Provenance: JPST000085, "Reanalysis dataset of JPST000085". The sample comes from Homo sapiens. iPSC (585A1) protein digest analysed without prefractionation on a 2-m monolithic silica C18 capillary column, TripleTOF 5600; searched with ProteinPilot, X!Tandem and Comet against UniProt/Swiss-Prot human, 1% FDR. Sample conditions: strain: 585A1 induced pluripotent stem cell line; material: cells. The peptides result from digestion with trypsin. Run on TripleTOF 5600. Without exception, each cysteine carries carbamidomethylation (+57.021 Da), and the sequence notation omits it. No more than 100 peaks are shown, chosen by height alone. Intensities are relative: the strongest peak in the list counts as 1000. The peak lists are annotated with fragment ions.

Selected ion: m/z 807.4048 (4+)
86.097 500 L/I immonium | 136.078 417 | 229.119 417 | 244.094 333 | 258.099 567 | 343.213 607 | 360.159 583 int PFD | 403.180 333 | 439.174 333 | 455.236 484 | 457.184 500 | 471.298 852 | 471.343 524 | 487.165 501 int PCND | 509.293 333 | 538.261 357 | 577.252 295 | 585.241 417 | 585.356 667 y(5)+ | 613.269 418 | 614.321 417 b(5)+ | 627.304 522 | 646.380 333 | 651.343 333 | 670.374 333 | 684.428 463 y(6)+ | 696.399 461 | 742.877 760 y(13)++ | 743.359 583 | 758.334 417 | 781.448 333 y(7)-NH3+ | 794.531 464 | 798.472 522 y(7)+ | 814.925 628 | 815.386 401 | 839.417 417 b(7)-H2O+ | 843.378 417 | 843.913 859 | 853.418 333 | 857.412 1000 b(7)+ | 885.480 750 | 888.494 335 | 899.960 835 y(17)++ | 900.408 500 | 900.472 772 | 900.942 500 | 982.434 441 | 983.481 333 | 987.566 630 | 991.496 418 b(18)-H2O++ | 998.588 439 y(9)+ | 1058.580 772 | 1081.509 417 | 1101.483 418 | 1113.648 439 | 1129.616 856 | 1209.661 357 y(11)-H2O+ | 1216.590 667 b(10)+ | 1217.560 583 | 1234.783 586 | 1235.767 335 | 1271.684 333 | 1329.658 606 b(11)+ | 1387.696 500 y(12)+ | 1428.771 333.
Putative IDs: {"KNIEEWGPFDLVIGGSPCNDLSNVNPARK": 0.90}
Mods: only the fixed ones | Formula: C141H220N40O45S | Theoretical neutral mass: 3225.5877 Da | Precursor error: +0.7 ppm | Explained intensity: 31% | Backbone bonds with an ion: 11 of 28 | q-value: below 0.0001 | Protein match: DNA (cytosine-5)-methyltransferase 3B (DNMT3B, Q9UBC3) | Organism: Homo sapiens | Order not fixed by the main ion series: K1-E5, W6-G7, P8-D10, I13-S16, C18-D20, L21-S22, N25-K29